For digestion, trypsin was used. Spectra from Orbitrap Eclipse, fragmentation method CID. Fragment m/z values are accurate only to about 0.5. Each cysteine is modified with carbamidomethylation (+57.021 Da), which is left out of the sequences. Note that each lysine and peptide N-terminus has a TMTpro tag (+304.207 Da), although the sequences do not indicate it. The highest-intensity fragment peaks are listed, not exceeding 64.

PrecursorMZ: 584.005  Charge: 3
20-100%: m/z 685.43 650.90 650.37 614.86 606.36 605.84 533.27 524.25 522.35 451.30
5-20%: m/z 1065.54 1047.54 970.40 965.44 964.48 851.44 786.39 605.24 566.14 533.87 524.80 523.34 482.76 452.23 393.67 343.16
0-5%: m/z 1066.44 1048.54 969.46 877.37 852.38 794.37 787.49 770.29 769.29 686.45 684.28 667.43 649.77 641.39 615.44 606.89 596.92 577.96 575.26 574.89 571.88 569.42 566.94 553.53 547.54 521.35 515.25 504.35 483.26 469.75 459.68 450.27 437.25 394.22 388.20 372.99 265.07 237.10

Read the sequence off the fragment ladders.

Precursor m/z 584.005 at 3+ works out to 1748.993 Da neutral mass.

y ions: C-terminus first, starting mass water plus a proton (19.018):
y1 451.30: +432.28 = K(+304.21)
y2 522.35: +71.05 = A
y3 685.43: +163.08 = Y
y4 786.39: +100.96 = T
Gap between the last y ion and the whole peptide (MH+): 963.61 = an open gap

b series | from N-terminus | start H+ (1.007):
b(n) 794.37: +793.36 = a mass that would fit G + K(+304.21), after taking off the terminal +304.21
b(n) 851.44: +57.07 = G
b(n) 964.48: +113.04 = L/I
b(n) 1065.54: +101.06 = T
The last b ion falls 666.45 short of MH+ minus water, which corresponds to an open gap

Result: {793.36}GLTYAK, incomplete where a mass is shown. I and L are not distinguished.

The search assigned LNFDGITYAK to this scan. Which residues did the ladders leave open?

793.36 Da is (+304.21)-LNFD, whose residues add up to 793.429.
Peptide mass: 1748.996 Da (calculated).

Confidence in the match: very strong, 99%
Matched peaks:
b8-H2O 2+	605.84
y2	522.35
b9 2+	650.37
y1	451.30
b7 2+	533.27
b7-H2O 2+	524.25
y3	685.43
b8 2+	614.86
y4 2+	393.67
b6	964.48
b6 2+	482.76
y2 isotope	523.34
y1 isotope	452.23
b7-H2O	1047.54
b5	851.44
y3 2+	343.16
y4	786.39
b7	1065.54
b6 isotope	965.44
y3 isotope	686.45
y4 isotope	787.49
y5 2+	450.27
b2-NH3	515.25
b4	794.37
b7 isotope	1066.44
y3-H2O	667.43
b5 isotope	852.38